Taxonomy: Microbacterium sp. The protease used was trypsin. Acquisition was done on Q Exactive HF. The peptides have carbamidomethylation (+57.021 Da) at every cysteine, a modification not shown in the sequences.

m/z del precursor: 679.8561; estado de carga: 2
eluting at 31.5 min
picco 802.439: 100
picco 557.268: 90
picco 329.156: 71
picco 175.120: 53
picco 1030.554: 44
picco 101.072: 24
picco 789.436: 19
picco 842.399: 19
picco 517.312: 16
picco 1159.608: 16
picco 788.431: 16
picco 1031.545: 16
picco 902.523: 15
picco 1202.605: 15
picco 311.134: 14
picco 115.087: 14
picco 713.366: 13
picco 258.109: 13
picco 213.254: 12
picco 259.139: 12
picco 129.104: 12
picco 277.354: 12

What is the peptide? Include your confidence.
1. RGDIDGVEQLTR (prob. 99%)

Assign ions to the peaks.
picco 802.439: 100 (y7)
picco 557.268: 90 (b5)
picco 329.156: 71 (b3)
picco 175.120: 53 (y1)
picco 1030.554: 44 (y9)
picco 101.072: 24 (imm(Q))
picco 789.436: 19 (unknown)
picco 842.399: 19 (b8)
picco 517.312: 16 (y4)
picco 1159.608: 16 (unknown)
picco 788.431: 16 (unknown)
picco 1031.545: 16 (unknown)
picco 902.523: 15 (unknown)
picco 1202.605: 15 (y11)
picco 311.134: 14 (unknown)
picco 115.087: 14 (unknown)
picco 713.366: 13 (b7)
picco 258.109: 13 (int EQ)
picco 213.254: 12 (unknown)
picco 259.139: 12 (y2-NH3)
picco 129.104: 12 (unknown)
picco 277.354: 12 (unknown)

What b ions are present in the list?
b3, b5, b7 and b8.